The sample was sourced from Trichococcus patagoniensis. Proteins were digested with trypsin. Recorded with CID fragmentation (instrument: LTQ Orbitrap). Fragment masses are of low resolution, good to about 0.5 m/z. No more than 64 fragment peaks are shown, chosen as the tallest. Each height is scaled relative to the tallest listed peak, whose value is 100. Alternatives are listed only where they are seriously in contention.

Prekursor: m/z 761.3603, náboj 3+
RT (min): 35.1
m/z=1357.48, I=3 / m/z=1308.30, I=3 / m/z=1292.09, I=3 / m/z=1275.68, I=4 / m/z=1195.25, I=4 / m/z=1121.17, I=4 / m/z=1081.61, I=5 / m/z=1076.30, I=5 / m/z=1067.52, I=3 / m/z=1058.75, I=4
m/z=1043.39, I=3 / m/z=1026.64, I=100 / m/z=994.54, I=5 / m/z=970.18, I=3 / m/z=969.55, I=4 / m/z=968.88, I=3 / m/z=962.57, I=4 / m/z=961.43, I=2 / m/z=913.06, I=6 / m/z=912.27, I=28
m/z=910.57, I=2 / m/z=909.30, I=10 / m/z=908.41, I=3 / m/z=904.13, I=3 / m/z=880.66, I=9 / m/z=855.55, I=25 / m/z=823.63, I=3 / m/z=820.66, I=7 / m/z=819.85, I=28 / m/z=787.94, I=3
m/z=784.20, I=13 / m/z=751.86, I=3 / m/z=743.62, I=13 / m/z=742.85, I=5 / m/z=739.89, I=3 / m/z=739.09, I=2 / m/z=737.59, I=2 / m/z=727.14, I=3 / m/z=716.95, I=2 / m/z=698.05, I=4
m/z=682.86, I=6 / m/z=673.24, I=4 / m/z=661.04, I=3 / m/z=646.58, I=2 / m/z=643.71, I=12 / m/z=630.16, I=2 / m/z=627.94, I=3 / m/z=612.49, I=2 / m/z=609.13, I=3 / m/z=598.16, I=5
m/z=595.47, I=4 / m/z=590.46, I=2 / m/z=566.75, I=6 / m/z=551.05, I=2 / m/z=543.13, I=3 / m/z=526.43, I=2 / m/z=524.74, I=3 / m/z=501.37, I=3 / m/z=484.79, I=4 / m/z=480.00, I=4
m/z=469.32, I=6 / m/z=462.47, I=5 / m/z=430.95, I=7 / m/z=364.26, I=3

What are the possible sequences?
MVDLNAADVEAAM(+15.99)RM(+15.99)VEGTAR (very strong, 99%)

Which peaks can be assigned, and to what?
1026.64: y19^2, 912.27: y17^2 or b9-NH3, 819.85: y15^2, 855.55: y16^2, 743.62: b14-H2O^2, 784.20: y14^2

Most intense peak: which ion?
m/z 1026.64 is identified as y19^2, representing the last 19 residues (DLNAADVEAAMRMVEGTAR), charge 2+.